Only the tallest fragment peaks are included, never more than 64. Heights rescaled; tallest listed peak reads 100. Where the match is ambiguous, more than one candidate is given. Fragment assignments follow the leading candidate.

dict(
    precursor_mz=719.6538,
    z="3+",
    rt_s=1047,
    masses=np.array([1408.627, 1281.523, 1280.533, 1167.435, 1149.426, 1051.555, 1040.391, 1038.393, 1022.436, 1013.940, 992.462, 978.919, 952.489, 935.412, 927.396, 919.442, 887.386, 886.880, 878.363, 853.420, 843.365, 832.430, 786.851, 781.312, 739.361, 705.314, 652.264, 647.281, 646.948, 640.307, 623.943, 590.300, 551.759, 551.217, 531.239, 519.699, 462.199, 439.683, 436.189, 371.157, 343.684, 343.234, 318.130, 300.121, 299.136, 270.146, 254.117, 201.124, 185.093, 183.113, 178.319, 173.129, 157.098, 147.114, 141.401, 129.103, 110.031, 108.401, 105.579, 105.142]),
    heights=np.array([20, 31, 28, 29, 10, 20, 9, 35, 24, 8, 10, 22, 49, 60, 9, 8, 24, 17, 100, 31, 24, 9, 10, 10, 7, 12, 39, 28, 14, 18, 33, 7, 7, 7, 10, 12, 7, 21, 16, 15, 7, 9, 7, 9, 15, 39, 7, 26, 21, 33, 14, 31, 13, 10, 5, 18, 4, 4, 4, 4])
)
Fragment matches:
129.103 → y1-H2O+
147.114 → y1+
157.098 → int SP-CO
173.129 → a2+
183.113 → b2-H2O+
185.093 → int SP
201.124 → b2+
270.146 → b3-H2O+
299.136 → int PSN
436.189 → y3+
439.683 → y7++
462.199 → int PSNY
519.699 → y8++
551.217 → y4+
590.300 → int PSNYK
623.943 → y15+++
640.307 → b11++
652.264 → y5+
781.312 → y6+
843.365 → y13++
878.363 → y7+
886.880 → y14++
887.386 → y14++ iso1
935.412 → y15++
978.919 → y16++
1013.940 → y17-NH3++
1022.436 → y17++
1038.393 → y8+
1149.426 → y9-H2O+
1167.435 → y9+
1280.533 → y10+
1408.627 → y11+
Proposed peptide: LSSPSNYKLEC(+57.02)PETDC(+57.02)EK (0.99)
Mods: carbamidomethylation on C11 and carbamidomethylation on C16
Molecular formula: C89H141N23O35S2
Theoretical neutral mass: 2155.9402 Da
Mass error: -0.3 ppm
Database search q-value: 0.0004
Protein match: Interferon-induced protein with tetratricopeptide repeats 5 (IFIT5, Q13325)
Location: 127-144
Species: Homo sapiens
Neutral mass: 2155.940 Da
Stretches of unproven order: N6-Y7, C16-E17

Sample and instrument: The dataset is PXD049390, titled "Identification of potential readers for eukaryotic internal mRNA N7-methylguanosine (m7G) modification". The material is from Homo sapiens. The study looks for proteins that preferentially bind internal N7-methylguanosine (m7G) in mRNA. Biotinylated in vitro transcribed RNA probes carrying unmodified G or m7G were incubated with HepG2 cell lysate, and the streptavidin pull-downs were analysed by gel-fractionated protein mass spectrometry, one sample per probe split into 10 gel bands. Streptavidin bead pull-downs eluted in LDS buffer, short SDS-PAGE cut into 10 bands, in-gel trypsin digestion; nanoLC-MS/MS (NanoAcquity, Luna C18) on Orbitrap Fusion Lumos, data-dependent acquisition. Recorded for this sample: strain: HepG2; material: cell lysate; extract: biotinylated RNA probe streptavidin pull-down; fraction: gel band 05. Proteins were proteolysed with trypsin. Which instrument? Orbitrap Fusion Lumos.